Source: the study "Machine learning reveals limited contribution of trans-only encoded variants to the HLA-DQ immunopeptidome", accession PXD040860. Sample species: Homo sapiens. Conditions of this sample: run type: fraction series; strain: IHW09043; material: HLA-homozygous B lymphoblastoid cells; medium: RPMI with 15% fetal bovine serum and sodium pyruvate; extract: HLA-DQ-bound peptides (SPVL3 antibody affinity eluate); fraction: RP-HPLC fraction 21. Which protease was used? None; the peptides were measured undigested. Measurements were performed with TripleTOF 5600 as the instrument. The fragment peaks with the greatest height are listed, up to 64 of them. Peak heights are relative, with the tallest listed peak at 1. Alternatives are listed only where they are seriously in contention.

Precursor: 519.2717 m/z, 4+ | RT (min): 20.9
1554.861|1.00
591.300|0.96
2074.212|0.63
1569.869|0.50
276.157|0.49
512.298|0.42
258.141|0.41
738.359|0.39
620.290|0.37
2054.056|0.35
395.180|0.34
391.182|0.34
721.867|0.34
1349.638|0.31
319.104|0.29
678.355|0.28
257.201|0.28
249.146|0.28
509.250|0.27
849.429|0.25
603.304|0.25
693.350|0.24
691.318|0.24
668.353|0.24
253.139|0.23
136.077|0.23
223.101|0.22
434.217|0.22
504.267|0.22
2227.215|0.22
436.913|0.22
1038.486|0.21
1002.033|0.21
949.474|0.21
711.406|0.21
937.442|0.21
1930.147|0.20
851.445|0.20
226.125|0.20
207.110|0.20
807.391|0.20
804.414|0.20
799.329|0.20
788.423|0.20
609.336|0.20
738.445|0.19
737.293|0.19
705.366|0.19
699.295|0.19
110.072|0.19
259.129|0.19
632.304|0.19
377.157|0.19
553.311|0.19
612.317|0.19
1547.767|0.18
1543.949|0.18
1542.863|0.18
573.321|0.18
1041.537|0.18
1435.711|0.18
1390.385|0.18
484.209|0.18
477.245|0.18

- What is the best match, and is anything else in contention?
  1. APQHEQIGKAYIFSIDEK, 99%

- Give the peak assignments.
  110.07 imm H, 136.08 imm Y, 258.14 y2-H2O, 259.13 y2-NH3, 276.16 y2, 391.18 y3, 434.22 b4, 504.27 y4, 591.30 y5, 603.30 b11-H2O(2+), 612.32 b11(2+), 668.35 y17(3+), 691.32 b6, 738.36 y6, 804.41 b7, 851.45 y7, 1002.03 y17(2+)